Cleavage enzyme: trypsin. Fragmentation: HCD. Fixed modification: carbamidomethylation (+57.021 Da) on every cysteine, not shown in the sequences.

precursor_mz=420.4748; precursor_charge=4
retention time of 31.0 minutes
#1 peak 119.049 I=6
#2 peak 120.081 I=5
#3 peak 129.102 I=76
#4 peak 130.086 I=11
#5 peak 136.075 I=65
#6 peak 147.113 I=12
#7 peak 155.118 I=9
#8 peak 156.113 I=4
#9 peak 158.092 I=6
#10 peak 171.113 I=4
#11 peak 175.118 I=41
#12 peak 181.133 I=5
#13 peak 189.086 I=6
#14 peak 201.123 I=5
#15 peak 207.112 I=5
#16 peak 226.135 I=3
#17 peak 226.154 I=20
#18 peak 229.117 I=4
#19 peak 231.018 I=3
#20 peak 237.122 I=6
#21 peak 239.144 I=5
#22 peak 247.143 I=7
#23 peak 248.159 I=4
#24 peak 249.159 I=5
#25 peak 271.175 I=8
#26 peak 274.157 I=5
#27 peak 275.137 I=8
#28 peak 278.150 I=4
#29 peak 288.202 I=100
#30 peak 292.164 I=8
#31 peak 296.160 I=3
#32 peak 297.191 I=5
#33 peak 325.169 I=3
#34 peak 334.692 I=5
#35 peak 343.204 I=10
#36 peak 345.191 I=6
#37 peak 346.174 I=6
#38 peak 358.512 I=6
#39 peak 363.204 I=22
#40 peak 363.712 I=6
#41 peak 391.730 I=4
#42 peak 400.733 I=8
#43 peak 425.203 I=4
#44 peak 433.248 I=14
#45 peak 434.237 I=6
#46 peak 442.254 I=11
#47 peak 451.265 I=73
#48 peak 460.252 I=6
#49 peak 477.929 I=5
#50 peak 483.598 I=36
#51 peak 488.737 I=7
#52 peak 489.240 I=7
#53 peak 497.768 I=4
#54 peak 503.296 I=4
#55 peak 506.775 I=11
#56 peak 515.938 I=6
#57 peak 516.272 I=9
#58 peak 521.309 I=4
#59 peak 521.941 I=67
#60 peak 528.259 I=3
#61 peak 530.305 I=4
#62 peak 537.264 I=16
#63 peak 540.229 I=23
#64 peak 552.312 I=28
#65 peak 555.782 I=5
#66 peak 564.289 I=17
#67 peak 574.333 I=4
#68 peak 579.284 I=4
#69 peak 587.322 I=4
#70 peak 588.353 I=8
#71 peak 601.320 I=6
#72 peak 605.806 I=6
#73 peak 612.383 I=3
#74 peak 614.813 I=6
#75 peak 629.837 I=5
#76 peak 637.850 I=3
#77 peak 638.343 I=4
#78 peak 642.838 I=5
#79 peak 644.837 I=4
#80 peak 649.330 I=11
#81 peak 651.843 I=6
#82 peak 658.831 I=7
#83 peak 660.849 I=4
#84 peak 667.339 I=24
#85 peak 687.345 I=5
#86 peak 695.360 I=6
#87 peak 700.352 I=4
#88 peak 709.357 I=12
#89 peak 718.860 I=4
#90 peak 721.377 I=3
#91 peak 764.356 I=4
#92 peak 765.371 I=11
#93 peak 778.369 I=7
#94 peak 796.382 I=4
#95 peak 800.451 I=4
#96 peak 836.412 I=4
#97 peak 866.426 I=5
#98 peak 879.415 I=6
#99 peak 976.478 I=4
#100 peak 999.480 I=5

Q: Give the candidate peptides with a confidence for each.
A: KYAPKPPTEDTYLR, almost certain, 99%

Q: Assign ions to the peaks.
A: y2 at 288.202, y3 at 451.265, immonium Y at 136.075, y1 at 175.118, y4 at 552.312, y5 at 667.339, PPTED internal at 540.229, b3 at 363.204, PK internal at 226.154, b10++ at 564.289, y9-H2O++ at 537.264, b8-H2O++ at 433.248, b9++ at 506.775, y5-H2O at 649.330, b8++ at 442.254, b6++ at 343.204, b2 at 292.164, b5 at 588.353, y2-NH3 at 271.175, b2-NH3 at 275.137, y6-H2O at 778.369, y8-H2O++ iso1 at 489.240, y8-H2O++ at 488.737, y1-NH3 at 158.092, b3-NH3 at 346.174, b4 at 460.252, y7-H2O at 879.415, b11++ at 614.813, b3-H2O at 345.191, b11-H2O++ at 605.806, y3-NH3 at 434.237, b2-H2O at 274.157, b12-H2O++ at 687.345, b6-NH3++ at 334.692, APK internal at 297.191, PPT-H2O internal at 278.150, PPTE internal at 425.203, b7++ at 391.730, y6 at 796.382, b9-H2O++ at 497.768, PKPPT internal at 521.309, y8-H2O at 976.478, PPT internal at 296.160, y5-H2O++ at 325.169, y3++ at 226.135

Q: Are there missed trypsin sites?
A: Count: 1. Location: after K1.

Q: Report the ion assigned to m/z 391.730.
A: The peak at m/z 391.730 belongs to b7++, i.e. the first 7 residues (KYAPKPP), charge 2+.

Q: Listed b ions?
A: b2, b3, b4, b5, b6, b7, b8, b9, b10 and b11.